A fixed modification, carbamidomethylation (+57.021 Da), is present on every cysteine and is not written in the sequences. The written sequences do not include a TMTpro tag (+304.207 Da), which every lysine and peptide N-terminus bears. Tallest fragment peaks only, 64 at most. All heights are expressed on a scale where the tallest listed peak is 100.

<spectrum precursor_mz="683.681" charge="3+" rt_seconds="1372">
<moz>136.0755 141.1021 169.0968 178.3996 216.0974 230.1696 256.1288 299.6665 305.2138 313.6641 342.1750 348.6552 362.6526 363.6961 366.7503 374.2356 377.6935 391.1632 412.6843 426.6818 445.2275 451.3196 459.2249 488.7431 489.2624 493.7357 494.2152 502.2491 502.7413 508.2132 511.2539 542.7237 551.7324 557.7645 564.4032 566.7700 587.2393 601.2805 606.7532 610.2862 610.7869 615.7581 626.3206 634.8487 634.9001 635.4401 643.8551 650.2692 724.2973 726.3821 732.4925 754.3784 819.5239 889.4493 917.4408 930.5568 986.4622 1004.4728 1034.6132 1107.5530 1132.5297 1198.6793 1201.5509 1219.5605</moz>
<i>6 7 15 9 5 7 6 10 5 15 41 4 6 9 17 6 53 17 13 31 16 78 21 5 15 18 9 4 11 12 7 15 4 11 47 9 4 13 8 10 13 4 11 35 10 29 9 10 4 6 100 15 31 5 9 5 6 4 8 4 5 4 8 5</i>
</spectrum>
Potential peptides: {"S[Phospho]DHGAYSQSPAIK": "99%"}
Formula: C74[13C]14H140N19[15N]4O30P
Calculated mass: 2048.0225 Da
Backbone bonds with an ion: 11 of 12
Species: Homo sapiens
Neutral mass: 2048.021 Da
Order taken from the database: S1-D2
Peak annotations: Imm-Y 136.0755 | int. PA-CO 141.1021 | int. PA 169.0968 | int. SQ 216.0974 | int. SPA 256.1288 | tag ion 305.2138 | b3-H3PO4++ 313.6641 | b4-H3PO4++ 342.1750 | b3++ 362.6526 | y4++ 366.7503 | b5-H3PO4++ 377.6935 | b4++ 391.1632 | b5++ 426.6818 | y1 451.3196 | b6-H3PO4++ 459.2249 | b2-H3PO4 489.2624 | b7-H3PO4++ 502.7413 | b6++ 508.2132 | b7-H2O++ 542.7237 | b7++ 551.7324 | y2 564.4032 | b8-H3PO4++ 566.7700 | b2 587.2393 | b8-H2O++ 606.7532 | b9-H3PO4++ 610.2862 | b9-H3PO4++ 13C 610.7869 | b8++ 615.7581 | b3-H3PO4 626.3206 | y3 635.4401 | b9-H2O++ 650.2692 | b3 724.2973 | y4 732.4925 | b5-H3PO4 754.3784 | y5 819.5239 | b6-H3PO4 917.4408 | y6-NH3 930.5568 | b7-H3PO4 1004.4728 | y7 1034.6132 | b8-H3PO4 1132.5297 | b9-H3PO4 1219.5605

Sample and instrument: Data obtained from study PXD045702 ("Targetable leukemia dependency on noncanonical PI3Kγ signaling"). Sampled organism(s): Homo sapiens. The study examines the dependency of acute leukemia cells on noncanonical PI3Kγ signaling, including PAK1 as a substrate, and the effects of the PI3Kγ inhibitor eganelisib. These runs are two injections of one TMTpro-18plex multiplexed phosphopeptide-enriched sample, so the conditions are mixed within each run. Recorded for this sample: extract: phosphopeptide enrichment (Fe-NTA). Enzymatic digestion was performed using trypsin. The fragmentation method was HCD, and the measurements were made on Orbitrap Fusion Lumos.